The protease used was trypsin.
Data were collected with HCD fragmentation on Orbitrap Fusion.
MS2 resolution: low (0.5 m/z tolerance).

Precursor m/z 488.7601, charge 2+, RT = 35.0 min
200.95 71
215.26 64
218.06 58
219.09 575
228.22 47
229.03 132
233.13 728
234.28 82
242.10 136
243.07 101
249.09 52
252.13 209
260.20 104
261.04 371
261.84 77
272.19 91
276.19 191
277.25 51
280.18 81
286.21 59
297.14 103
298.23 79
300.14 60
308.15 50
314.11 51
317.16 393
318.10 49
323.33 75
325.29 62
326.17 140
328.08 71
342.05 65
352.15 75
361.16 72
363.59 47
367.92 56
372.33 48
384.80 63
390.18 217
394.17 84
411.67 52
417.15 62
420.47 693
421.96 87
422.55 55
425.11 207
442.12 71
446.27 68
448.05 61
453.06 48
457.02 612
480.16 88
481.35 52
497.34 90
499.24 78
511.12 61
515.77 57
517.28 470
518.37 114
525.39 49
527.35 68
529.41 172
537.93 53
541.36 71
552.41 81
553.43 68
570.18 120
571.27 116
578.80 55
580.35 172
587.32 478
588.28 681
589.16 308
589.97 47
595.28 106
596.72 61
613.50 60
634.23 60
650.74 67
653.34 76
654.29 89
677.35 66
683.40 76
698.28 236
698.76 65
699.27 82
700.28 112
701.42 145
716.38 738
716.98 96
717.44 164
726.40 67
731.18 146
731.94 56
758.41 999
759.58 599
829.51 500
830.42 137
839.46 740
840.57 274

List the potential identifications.
M[Oxidation]AGLAAEGLK
Certainty: confident, 98%

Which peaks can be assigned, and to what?
* 219.09 = b2
* 242.10 = y2-H2O
* 260.20 = y2
* 276.19 = b3
* 300.14 = y3-NH3
* 317.16 = y3
* 361.16 = a4
* 442.12 = b5-H2O
* 446.27 = y4
* 499.24 = y5-H2O
* 517.28 = y5
* 518.37 = y5 isotope
* 588.28 = y6
* 589.16 = y6 isotope
* 683.40 = y7-H2O
* 701.42 = y7
* 758.41 = y8
* 759.58 = y8 isotope
* 829.51 = y9

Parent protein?
(thale cress) hypothetical protein (AN1_LOCUS8576, A0A5S9X0A3), residues 248 to 257 (not unique: other genes encoding it, 3).

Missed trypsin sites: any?
None present.

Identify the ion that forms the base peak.
The ion at m/z 758.41 is y8, corresponding to the last 8 residues (GLAAEGLK), charge 1+.

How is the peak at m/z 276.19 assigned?
The ion at m/z 276.19 is b3, corresponding to the first 3 residues (MAG), charge 1+.